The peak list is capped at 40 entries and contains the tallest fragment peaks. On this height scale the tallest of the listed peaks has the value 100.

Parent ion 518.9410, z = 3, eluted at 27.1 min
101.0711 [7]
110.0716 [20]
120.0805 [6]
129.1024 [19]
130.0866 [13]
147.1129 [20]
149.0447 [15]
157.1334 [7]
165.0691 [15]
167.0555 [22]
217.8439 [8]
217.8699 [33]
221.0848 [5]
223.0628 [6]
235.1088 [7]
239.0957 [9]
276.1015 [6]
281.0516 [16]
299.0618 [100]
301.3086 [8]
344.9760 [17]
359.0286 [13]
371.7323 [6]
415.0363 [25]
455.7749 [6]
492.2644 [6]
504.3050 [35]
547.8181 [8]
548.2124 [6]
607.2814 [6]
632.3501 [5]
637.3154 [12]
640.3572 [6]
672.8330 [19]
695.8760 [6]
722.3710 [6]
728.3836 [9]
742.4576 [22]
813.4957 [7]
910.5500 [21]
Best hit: M[+15.9949]QGQSPPAPTRGIAK [99%]
Calculated monoisotopic mass: 1553.7984 Da
Precursor mass error: +1.8 ppm
Matched intensity: 32%
Bond coverage: 7 of 14
Protein match: Cytoskeleton-associated protein 5 (Ckap5, A2AGT5)
Location: 812-826
Taxon: Mus musculus
Annotation: 147.1129 -> y1, 742.4576 -> y7, 371.7323 -> y7++, 813.4957 -> y8, 910.5500 -> y9, 455.7749 -> y9++, 504.3050 -> y10++, 547.8181 -> y11++, 640.3572 -> y13++, 276.1015 -> b2, 548.2124 -> b5, 129.1024 -> y1-H2O, 130.0866 -> y1-NH3, 695.8760 -> y14-NH3++, 101.0711 -> imm Q

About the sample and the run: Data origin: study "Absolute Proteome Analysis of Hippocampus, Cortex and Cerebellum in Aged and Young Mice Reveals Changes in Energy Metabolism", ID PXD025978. The sample was taken from Mus musculus. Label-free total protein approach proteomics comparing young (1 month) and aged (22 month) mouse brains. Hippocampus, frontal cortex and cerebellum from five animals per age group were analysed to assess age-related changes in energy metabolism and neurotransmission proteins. Conditions of this sample: strain: C57BL/10J; extract: SDS lysate, MED FASP LysC and trypsin digest. The proteins underwent trypsin digestion. Which instrument and fragmentation? Q Exactive HF and HCD.